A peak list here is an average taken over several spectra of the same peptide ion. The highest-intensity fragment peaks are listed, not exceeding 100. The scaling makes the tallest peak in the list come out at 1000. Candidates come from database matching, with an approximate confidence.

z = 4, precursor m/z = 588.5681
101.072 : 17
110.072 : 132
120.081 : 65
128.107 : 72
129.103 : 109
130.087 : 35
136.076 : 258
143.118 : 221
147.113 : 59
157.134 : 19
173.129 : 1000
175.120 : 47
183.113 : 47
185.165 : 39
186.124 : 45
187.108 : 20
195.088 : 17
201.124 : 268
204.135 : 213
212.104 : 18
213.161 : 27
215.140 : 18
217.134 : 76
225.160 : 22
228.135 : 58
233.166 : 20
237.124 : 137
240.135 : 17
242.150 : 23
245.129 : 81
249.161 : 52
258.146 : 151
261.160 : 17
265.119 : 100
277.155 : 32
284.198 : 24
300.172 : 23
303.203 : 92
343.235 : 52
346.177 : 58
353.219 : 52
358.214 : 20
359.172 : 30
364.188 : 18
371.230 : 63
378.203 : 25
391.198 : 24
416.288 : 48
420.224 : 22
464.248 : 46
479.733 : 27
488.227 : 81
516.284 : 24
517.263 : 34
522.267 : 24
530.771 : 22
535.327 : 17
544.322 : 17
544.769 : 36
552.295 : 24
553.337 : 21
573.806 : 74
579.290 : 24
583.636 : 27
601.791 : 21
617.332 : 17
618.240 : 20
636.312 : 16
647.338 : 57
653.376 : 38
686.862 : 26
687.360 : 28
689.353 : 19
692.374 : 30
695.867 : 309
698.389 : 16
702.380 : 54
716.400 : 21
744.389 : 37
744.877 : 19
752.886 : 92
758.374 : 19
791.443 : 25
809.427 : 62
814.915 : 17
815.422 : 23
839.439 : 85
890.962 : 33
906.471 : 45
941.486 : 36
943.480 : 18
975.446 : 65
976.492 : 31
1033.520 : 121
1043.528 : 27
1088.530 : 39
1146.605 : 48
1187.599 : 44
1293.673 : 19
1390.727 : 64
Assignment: SIGIVTYLNPFIGHHNGDIVGK, 99%
Molecular formula: C108H167N29O30
Matched intensity: 79%
Bond coverage: 18 of 21
Fragment matches: {"147.113": "y1", "204.135": "y2", "303.203": "y3", "416.288": "y4", "702.380": "y7", "839.439": "y8", "420.224": "y8++", "976.492": "y9", "1033.520": "y10", "517.263": "y10++", "1146.605": "y11", "573.806": "y11++", "1293.673": "y12", "647.338": "y12++", "1390.727": "y13", "695.867": "y13++", "464.248": "y13+++", "752.886": "y14++", "809.427": "y15++", "890.962": "y16++", "941.486": "y17++", "201.124": "b2", "258.146": "b3", "371.230": "b4", "129.103": "y1-H2O", "130.087": "y1-NH3", "186.124": "y2-H2O", "187.108": "y2-NH3", "686.862": "y13-H2O++", "687.360": "y13-NH3++", "183.113": "b2-H2O", "240.135": "b3-H2O", "353.219": "b4-H2O", "553.337": "b6-H2O", "716.400": "b7-H2O", "173.129": "a2", "343.235": "a4", "185.165": "internal-IV-CO", "195.088": "internal-GH", "212.104": "internal-NP", "213.161": "internal-IV", "217.134": "internal-PF-CO", "228.135": "internal-LN", "233.166": "internal-FI-CO", "237.124": "internal-TY-CO", "245.129": "internal-PF", "249.161": "internal-YL-CO", "261.160": "internal-FI", "265.119": "internal-TY", "277.155": "internal-YL", "284.198": "internal-IGI", "346.177": "internal-VTY-H2O", "358.214": "internal-PFI", "359.172": "internal-NPF", "364.188": "internal-VTY", "378.203": "internal-TYL", "391.198": "internal-YLN", "552.295": "internal-PFIGH", "689.353": "internal-PFIGHH", "110.072": "immonium H", "120.081": "immonium F", "136.076": "immonium Y"}

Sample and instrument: Derived from Escherichia coli. The data were collected using HCD fragmentation.